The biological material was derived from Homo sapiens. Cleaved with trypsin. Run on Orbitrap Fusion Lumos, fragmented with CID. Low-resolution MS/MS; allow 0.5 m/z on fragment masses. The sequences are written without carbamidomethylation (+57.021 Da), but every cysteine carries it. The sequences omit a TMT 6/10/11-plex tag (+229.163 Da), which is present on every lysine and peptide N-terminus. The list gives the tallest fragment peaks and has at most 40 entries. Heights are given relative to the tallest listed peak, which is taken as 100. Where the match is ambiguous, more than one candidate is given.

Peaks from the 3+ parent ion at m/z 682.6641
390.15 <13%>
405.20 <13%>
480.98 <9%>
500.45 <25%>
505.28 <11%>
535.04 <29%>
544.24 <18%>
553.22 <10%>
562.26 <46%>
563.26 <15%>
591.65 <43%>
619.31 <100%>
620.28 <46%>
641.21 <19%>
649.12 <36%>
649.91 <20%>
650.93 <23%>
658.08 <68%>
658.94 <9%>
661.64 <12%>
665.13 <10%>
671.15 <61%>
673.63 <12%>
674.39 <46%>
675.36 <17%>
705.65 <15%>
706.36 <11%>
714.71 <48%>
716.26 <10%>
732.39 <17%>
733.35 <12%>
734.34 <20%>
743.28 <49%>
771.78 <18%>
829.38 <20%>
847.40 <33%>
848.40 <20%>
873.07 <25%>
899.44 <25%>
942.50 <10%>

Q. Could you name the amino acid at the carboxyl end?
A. Arginine, written R.

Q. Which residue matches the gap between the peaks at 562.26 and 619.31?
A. That is a gap of 57.05, so it matches glycine (G) (residue mass 57.02).

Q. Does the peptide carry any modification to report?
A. Affirmative: oxidation on M3.

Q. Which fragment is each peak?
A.
y4: 390.15
y5: 505.28
y6: 562.26
y7: 619.31
y8: 732.39
y9: 847.40
y10 2+: 480.98
b4: 674.39
b7: 942.50
b11 2+: 658.08
b12 2+: 714.71
b13 2+: 743.28
b11-H2O 2+: 649.12
b15 2+ or y9-H2O: 829.38
y6 isotope: 563.26
y7 isotope: 620.28
b4 isotope: 675.36
y9 isotope: 848.40

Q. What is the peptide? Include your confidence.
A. PAM(ox)EPGNGSLDLGGDSAGR
Reliability: 99%

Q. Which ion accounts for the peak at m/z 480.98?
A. Peak m/z 480.98 -> y10 2+: the last 10 residues (LDLGGDSAGR), charge 2+.

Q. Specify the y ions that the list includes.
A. y4, y5, y6, y7, y8, y9 and y10.

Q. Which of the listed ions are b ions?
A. b4, b7, b11, b12 and b13.

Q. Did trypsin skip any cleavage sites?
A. Zero.